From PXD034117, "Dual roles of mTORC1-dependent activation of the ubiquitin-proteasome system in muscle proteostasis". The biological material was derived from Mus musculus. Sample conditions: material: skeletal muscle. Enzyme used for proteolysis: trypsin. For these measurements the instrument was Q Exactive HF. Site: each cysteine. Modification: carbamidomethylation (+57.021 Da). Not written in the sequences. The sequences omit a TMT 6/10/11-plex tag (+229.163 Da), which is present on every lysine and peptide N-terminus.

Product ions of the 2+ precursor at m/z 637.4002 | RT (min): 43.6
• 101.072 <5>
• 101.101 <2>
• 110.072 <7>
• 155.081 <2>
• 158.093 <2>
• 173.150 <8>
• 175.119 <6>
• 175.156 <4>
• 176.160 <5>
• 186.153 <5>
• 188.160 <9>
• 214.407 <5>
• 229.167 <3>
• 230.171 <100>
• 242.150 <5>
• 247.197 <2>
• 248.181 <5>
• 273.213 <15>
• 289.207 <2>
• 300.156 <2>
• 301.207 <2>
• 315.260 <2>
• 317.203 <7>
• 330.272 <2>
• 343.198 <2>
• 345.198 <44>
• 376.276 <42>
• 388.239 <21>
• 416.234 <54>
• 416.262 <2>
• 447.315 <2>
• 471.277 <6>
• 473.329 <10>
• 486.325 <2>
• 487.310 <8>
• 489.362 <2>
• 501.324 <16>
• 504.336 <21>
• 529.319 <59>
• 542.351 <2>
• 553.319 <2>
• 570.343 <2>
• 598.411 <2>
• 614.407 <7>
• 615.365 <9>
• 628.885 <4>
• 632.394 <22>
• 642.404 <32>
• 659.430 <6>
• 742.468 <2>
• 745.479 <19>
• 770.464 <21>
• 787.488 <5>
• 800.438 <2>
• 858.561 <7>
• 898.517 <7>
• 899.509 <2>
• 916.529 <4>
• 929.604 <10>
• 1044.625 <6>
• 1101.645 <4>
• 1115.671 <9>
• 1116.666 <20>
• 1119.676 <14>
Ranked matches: {"DALLQQK": "99%"}
Mods: only the fixed ones
Calculated mass: 1272.7807 Da
Mass error: +4.0 ppm
Backbone bonds with an ion: 6 of 6
Protein: Pyruvate dehydrogenase phosphatase regulatory subunit, mitochondrial (Pdpr, Q7TSQ8)
Residues: 752-758
Protein's organism: Mus musculus
Precursor neutral mass: 1272.786 Da
Assigned peaks:
230.171  cleaved tag
529.319  b3
416.234  b2
345.198  b1
376.276  y1
642.404  b4
632.394  y3
504.336  y2
388.239  a2
770.464  b5
745.479  y4
501.324  a3
929.604  y6
615.365  y3-17
487.310  y2-17
614.407  a4
858.561  y5
317.203  a1
898.517  b6
242.150  internal-LQ
101.072  immonium Q
628.885  prec-17^2+
742.468  a5
486.325  y2-18